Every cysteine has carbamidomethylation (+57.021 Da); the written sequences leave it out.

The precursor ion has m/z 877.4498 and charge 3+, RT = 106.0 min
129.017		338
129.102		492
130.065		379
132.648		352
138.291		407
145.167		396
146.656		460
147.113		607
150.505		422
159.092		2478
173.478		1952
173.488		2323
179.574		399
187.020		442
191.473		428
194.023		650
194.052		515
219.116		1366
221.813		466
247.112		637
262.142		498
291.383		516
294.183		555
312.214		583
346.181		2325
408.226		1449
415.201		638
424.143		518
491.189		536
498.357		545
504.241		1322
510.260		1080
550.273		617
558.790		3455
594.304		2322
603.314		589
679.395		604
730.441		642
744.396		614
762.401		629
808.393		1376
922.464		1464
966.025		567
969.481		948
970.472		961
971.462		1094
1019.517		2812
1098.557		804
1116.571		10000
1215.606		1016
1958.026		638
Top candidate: M[+15.9949]VVSIFDPPVNWLPPGYVVNQDK 0.99
Elemental formula: C123H184N28O34S
Monoisotopic mass: 2629.3250 Da
Intensity explained: 69%
Bond coverage: 12 of 22
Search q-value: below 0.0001
Protein match: Endoribonuclease Dicer (DICER1, Q9UPY3)
Observed mass: 2629.328 Da
Peak labels: 1116.571 -> y10 | 558.790 -> y10 2+ | 1019.517 -> y9 | 159.092 -> imm. W | 346.181 -> b3 | 594.304 -> int(PPVNW) | 922.464 -> y8 | 408.226 -> int(PPVN) | 808.393 -> b7 | 219.116 -> a2 | 504.241 -> y4 | 510.260 -> y9 2+ | 1215.606 -> b11 | 969.481 -> y17 2+ | 1098.557 -> y10-H2O | 415.201 -> b4-H2O | 247.112 -> b2 | 550.273 -> y10-NH3 2+ | 744.396 -> b7-CH4SO | 147.113 -> y1 | 603.314 -> y5 | 294.183 -> int(PPV) | 262.142 -> y2 | 129.102 -> y1-H2O

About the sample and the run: The sample was sourced from Homo sapiens. Digested with trypsin. The mass spectrometer used for acquisition was Orbitrap Fusion.